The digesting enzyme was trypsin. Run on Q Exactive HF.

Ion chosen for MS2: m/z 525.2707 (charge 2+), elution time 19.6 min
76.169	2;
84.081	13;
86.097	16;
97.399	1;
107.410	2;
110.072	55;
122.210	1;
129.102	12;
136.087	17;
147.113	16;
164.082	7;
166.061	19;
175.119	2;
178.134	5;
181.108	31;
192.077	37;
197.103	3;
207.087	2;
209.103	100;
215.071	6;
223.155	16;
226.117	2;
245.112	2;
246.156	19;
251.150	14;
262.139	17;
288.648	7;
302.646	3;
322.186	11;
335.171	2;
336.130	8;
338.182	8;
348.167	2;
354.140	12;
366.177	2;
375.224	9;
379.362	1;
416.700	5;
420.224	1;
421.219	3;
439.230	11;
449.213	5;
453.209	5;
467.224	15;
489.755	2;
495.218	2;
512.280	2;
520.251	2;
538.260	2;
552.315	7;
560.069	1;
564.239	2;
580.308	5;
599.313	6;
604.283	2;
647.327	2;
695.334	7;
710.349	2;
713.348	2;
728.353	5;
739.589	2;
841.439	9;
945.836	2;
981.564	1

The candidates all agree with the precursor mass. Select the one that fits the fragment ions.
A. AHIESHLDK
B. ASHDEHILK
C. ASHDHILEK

It's A: AHIESHLDK. The b and y ions that match come to 13 for A, 2 for B and 2 for C.

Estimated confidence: 99%
Identified fragments:
84.081	immonium K-NH3
86.097	immonium L/I
110.072	immonium H
129.102	y1-H2O
147.113	y1
181.108	a2
209.103	b2
223.155	int HI-CO
226.117	b4++
245.112	y2-NH3
251.150	int HI
262.139	y2
322.186	b3
336.130	int ESH-H2O
338.182	int SHL
354.140	int ESH
366.177	int HLD
375.224	y3
421.219	y7++
453.209	int SHLD
467.224	int HIES
489.755	y8++
512.280	y4
520.251	b5-H2O
538.260	b5
599.313	y5
710.349	y6-H2O
728.353	y6
841.439	y7